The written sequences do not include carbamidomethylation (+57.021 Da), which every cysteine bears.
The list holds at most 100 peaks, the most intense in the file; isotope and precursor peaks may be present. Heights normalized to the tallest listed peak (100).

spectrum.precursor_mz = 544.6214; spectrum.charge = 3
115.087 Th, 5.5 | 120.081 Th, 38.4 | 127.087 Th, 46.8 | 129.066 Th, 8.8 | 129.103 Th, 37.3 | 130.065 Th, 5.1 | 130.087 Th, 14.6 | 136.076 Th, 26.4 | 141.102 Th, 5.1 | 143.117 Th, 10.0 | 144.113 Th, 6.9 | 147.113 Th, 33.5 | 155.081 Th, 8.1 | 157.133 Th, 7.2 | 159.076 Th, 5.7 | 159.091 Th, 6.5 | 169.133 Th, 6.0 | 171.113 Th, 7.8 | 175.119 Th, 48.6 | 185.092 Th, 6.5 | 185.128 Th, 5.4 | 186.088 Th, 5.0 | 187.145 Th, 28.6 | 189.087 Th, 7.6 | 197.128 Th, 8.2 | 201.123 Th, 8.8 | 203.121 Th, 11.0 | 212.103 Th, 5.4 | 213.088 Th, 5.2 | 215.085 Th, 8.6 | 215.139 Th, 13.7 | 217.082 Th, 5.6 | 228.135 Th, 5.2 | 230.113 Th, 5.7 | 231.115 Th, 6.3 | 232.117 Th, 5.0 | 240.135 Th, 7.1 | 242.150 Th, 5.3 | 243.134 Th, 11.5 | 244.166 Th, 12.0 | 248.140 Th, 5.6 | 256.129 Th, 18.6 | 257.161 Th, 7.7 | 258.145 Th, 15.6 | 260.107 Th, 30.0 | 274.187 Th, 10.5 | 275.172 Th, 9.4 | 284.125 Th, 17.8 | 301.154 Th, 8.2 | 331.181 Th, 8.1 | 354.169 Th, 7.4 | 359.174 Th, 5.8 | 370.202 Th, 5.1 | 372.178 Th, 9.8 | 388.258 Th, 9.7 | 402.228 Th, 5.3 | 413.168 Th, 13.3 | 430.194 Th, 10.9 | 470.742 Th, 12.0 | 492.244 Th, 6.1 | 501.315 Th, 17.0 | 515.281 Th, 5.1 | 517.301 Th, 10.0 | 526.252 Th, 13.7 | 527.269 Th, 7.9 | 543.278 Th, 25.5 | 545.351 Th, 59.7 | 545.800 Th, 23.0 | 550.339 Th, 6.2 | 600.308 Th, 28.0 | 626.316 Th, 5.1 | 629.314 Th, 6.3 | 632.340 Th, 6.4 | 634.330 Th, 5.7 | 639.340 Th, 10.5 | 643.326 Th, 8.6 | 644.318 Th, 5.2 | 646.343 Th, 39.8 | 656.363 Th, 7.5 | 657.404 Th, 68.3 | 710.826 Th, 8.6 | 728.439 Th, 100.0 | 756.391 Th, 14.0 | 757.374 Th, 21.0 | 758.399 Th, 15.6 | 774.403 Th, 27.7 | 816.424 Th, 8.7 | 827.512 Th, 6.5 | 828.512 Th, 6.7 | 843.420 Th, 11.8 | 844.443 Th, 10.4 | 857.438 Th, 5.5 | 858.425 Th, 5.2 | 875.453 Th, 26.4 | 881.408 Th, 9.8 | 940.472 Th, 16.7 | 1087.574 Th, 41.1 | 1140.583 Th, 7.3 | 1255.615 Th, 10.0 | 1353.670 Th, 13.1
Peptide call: K(carb)EELLTTQEELQK
Reliability: 0.70
Could also be: (carb)-KEELLTTQEELQK (0.15)
The doubt is over which residue is modified.
Protein: Transcription termination factor Rho (rho, A0A6S5KHF2)
Protein positions: 367-379
Ion assignments (top candidate): y5 (646.343), y1-18 (129.103), y1 (147.113), y6 (774.403), y7 (875.453), y6-17 (757.374), b2-17 (284.125), y2-17 (258.145), y1-17 (130.087), y6-18 (756.391), b4-17 (526.252), b3-17 (413.168), b3 (430.194), b5-17 (639.340), y4 (517.301), internal EEL (372.178), y3 (388.258), y2 (275.172), b2 (301.154), y2-18 (257.161), b5 (656.363), internal EEL-18 (354.169), a1 (144.113), y5-17 (629.314), y7-18 (857.438), y7-17 (858.425), b6-18^2+ (370.202)

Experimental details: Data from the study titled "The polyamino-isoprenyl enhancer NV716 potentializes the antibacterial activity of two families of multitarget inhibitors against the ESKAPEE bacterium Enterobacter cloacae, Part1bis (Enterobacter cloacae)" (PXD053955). Taxon: Enterobacter cloacae. Sample details: strain: ATCC 23355; material: cell lysate; extract: streptavidin enrichment of click-labelled proteins. The proteins underwent trypsin digestion. Instrument | Q Exactive Plus. Where isotope peaks gave a fragment's charge, it was converted to its singly charged m/z.